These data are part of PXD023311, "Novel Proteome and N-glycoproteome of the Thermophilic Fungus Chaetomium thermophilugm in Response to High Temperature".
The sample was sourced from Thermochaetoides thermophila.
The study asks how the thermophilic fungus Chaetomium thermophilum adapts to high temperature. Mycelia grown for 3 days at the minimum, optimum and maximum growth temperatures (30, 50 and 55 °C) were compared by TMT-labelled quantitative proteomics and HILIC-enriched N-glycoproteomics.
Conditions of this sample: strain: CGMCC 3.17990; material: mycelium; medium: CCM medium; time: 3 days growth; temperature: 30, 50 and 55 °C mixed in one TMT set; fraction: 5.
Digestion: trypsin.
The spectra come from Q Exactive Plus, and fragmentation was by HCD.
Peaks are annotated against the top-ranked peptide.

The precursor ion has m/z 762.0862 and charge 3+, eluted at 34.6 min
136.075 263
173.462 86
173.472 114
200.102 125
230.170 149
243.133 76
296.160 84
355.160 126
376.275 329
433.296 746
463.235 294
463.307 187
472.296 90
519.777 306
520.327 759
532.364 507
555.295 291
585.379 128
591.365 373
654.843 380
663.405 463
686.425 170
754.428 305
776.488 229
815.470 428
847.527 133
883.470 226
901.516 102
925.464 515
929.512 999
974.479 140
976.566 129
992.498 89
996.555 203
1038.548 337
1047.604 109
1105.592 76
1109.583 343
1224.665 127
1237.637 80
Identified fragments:
376.28 → y1 +K(tmt)
433.30 → y2 +G
532.36 → y3 +V
663.41 → y4 +M
776.49 → y5 +L
847.53 → y6 +A
976.57 → y7 +E
1047.60 → y8 +A
925.46 → b6
1038.55 → b7 +L
1109.58 → b8 +A
1237.64 → b9 +Q
136.08 → imm(Y)
230.17 → cleaved tag
Peptide candidates:
* (tmt)-M(ox)LASNYLAQAEALMVGK(tmt) - very high
Mods: a TMT 6/10/11-plex tag on the N-terminus, oxidation on M1 and a TMT 6/10/11-plex tag on K17
Monoisotopic mass: 2283.2373 Da
Precursor mass error: -0.2 ppm
Explained intensity: 41%
Cleavages seen: 11 of 16
From protein: Glucose-6-phosphate isomerase (CTHT_0035120, G0S6P5)